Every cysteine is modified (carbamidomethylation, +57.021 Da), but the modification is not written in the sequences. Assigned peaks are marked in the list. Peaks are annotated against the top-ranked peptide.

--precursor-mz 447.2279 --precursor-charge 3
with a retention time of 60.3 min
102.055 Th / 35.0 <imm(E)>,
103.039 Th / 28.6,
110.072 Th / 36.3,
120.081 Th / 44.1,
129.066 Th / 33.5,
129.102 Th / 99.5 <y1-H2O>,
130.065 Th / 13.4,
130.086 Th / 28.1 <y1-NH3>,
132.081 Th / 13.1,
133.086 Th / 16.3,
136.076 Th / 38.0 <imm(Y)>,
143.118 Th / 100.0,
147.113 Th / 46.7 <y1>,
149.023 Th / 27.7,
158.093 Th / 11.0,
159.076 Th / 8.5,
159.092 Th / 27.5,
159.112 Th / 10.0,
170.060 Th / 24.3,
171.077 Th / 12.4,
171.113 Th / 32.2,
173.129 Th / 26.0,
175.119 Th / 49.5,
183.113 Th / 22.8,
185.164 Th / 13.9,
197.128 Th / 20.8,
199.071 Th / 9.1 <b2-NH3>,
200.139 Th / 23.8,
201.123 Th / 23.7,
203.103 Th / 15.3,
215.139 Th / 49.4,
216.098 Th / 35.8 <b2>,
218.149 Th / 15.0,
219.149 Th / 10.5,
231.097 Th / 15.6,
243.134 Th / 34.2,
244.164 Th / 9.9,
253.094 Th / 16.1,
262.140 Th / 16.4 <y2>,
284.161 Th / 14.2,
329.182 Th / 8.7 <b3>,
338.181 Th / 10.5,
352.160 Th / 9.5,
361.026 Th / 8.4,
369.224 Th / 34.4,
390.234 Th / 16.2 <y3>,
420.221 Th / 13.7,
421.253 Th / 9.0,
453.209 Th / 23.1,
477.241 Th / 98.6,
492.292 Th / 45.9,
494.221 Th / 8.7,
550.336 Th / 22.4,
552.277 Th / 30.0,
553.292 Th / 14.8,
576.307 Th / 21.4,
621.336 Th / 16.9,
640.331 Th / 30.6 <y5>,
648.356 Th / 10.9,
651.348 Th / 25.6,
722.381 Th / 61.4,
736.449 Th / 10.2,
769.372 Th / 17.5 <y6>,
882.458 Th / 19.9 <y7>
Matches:
1. TNLELESYKDK - firm
Modifications: none | Matched intensity: 24% | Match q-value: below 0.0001 | Measured neutral mass: 1338.662 Da | Order not shown by the fragments: T1-N2, S7-Y8

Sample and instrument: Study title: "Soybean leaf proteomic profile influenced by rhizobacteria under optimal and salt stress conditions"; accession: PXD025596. Organism of origin: Glycine max. Recorded for this sample: material: leaf; setting: growth chamber, vermiculite; time: 28 days after planting. Protein digestion was performed with trypsin. Measured on Q Exactive HF.